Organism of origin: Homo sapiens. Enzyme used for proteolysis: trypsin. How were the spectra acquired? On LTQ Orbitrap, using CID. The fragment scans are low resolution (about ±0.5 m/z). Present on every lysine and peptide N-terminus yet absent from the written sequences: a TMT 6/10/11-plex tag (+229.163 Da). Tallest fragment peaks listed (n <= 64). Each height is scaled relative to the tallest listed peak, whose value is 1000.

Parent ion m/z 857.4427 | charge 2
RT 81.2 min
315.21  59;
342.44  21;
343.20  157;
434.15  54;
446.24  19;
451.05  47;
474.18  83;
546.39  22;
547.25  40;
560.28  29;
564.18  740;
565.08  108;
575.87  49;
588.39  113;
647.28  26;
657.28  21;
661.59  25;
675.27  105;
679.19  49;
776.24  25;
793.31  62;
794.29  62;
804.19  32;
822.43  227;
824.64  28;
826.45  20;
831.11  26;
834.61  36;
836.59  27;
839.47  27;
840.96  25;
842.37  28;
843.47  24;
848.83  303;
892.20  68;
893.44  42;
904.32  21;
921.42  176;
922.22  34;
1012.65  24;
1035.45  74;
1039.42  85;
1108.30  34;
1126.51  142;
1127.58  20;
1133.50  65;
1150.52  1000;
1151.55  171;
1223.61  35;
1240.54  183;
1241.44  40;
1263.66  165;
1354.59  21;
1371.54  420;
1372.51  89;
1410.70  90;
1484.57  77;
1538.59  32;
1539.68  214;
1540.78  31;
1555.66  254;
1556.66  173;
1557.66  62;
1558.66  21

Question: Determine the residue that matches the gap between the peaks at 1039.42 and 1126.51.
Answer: With a residue mass of 87.03, serine (S) matches the gap of 87.09.

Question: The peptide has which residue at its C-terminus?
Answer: It is arginine (R).

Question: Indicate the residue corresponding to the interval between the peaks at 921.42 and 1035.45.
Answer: The gap is 114.03, which matches asparagine (N), residue mass 114.04.

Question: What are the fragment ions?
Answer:
y3 +FER	451.05
y4 +I	564.18
y5 +D	679.19
y6 +N	793.31
y8 +FV	1039.42
y9 +S	1126.51
y10 +N	1240.54
y11 +M	1371.54
b1 +I	343.20
b2 +M	474.18
b3 +N	588.39
b4 +S	675.27
b5 +F	822.43
b6 +V	921.42
b7 +N	1035.45
b8 +D	1150.52
b9 +I	1263.66
b10 +F	1410.70
b11 +E	1539.68
y3-NH3	434.15
y4-NH3	547.25
y6-NH3	776.24
y11-NH3	1354.59
b4-H2O	657.28
b6-NH3	904.32
b8-NH3	1133.50
a1	315.21
a2	446.24
a3	560.28
a4	647.28
parent-H2O++	848.83
y4 isotope	565.08
y9 isotope	1127.58
b8 isotope	1151.55
y10 isotope	1241.44
y11 isotope	1372.51
b11 isotope	1540.78

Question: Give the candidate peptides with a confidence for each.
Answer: IMNSFVNDIFER, probability 99%